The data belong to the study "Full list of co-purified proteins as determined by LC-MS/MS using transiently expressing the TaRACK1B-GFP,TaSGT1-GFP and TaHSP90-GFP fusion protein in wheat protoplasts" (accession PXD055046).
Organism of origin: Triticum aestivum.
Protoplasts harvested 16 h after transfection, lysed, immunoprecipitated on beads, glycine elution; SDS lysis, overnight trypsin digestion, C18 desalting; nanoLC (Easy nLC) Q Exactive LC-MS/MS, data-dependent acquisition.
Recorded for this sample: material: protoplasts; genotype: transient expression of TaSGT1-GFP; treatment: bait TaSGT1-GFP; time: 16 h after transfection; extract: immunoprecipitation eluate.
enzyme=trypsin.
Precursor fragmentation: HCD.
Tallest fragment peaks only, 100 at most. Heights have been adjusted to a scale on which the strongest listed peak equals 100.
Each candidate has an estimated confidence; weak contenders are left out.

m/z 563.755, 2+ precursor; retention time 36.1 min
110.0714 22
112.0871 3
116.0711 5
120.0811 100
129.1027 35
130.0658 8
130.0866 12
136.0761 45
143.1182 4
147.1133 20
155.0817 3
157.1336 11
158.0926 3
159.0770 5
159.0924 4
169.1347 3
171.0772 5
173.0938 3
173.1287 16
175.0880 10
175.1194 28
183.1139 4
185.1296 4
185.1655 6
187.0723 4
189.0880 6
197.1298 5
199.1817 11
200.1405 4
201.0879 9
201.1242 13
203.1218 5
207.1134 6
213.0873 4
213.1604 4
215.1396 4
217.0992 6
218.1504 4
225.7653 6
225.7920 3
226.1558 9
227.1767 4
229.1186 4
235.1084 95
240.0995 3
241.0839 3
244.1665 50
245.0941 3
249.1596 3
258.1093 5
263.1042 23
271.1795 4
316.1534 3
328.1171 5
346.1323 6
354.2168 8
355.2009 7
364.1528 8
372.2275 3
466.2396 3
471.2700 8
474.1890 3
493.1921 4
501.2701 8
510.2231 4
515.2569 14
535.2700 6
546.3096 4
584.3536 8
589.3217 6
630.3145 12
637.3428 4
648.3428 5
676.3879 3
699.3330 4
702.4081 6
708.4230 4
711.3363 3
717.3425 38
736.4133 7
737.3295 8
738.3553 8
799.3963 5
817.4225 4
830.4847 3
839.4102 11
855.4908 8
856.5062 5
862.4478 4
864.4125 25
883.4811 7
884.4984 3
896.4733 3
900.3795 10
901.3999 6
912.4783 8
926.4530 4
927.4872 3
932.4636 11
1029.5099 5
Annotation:
mz,ion
147.1133,y1 +K
244.1665,y2 +P
372.2275,y3 +Q
501.2701,y4 +E
630.3145,y5 +E
717.3425,y6 +S
864.4125,y7 +F
263.1042,b2 +DF
129.1027,y1-H2O
130.0866,y1-NH3
226.1558,y2-H2O
354.2168,y3-H2O
355.2009,y3-NH3
699.3330,y6-H2O
245.0941,b2-H2O
235.1084,a2
240.0995,int EQ-H2O
258.1093,int EQ
364.1528,int FSE
474.1890,int SEEQ
493.1921,int FSEE
120.0811,F immonium
Sequence: DFFSEEQPK - secure, 99%
Molecular formula: C51H71N11O18; Cleavages seen: 7 of 8; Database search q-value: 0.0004; Order not fixed by the main ion series: D1-F2